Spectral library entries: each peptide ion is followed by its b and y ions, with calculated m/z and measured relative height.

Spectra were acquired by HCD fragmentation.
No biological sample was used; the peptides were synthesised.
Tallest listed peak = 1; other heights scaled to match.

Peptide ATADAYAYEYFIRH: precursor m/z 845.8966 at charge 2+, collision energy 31
156.08 : 0.21 = y1; 173.09 : 0.30 = b2; 244.13 : 0.05 = b3; 312.18 : 0.26 = y2; 359.16 : 0.45 = b4; 425.26 : 0.14 = y3;
430.19 : 0.28 = b5; 514.25 : 0.02 = y7²⁺; 549.77 : 0.04 = y8²⁺; 572.33 : 0.25 = y4; 593.26 : 0.15 = b6; 631.30 : 0.06 = y9²⁺;
664.29 : 0.07 = b7; 666.82 : 0.07 = y10²⁺; 724.34 : 0.06 = y11²⁺; 735.39 : 0.42 = y5; 759.85 : 0.07 = y12²⁺; 810.38 : 0.03 = y13²⁺;
827.36 : 0.02 = b8; 864.44 : 0.44 = y6; 956.40 : 0.02 = b9; 1027.50 : 0.80 = y7; 1098.54 : 1.00 = y8; 1261.60 : 0.61 = y9;
1332.64 : 0.21 = y10; 1447.66 : 0.14 = y11; 1518.70 : 0.09 = y12; 1535.72 : 0.04 = b13

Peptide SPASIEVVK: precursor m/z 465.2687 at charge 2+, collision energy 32
147.11 : 0.28 = y1; 185.09 : 0.45 = b2; 246.18 : 0.15 = y2; 256.13 : 0.16 = b3; 343.16 : 0.04 = b4; 345.25 : 0.07 = y3;
421.75 : 1.00 = y8²⁺; 474.29 : 0.11 = y4; 585.29 : 0.04 = b6; 587.38 : 0.13 = y5; 674.41 : 0.61 = y6; 684.36 : 0.03 = b7;
745.45 : 0.85 = y7; 842.50 : 0.06 = y8

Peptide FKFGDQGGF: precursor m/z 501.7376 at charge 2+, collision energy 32
166.09 : 1.00 = y1; 223.11 : 0.36 = y2; 276.17 : 0.25 = b2; 280.13 : 0.06 = y3; 408.19 : 0.03 = y4; 423.24 : 0.08 = b3;
480.26 : 0.04 = b4; 523.21 : 0.02 = y5; 580.24 : 0.03 = y6; 595.29 : 0.07 = b5; 723.35 : 0.04 = b6; 727.30 : 0.10 = y7;
780.37 : 0.05 = b7; 837.39 : 0.10 = b8; 855.40 : 0.18 = y8

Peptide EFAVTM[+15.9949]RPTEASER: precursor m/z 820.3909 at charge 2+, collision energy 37
175.12 : 1.00 = y1; 277.12 : 0.66 = b2; 304.16 : 0.09 = y2; 348.16 : 0.72 = b3; 391.19 : 0.06 = y3; 447.22 : 0.06 = b4;
462.23 : 0.58 = y4; 473.24 : 0.15 = y8²⁺; 548.27 : 0.06 = b5; 591.27 : 0.17 = y5; 755.87 : 0.06 = y13²⁺; 789.37 : 0.97 = y7